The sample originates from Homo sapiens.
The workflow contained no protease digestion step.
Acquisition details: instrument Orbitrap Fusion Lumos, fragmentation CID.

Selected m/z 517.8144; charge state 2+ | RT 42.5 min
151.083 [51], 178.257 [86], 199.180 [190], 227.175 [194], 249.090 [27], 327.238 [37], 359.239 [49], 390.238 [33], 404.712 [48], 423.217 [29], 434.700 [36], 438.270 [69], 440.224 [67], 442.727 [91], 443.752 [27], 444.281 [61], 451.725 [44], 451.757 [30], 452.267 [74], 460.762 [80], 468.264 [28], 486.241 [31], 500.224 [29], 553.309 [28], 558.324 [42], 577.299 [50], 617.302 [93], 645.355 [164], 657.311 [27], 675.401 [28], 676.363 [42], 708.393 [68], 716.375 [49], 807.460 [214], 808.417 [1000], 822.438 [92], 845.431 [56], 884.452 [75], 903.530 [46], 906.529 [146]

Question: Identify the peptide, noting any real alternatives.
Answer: KVVGKDYLL, 98%

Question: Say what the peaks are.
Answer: 708.393 (y6), 807.460 (y7), 906.529 (y8), 327.238 (b3), 903.530 (b8), 452.267 (b8²⁺), 227.175 (y2-H2O), 390.238 (y3-H2O), 443.752 (b8-NH3²⁺)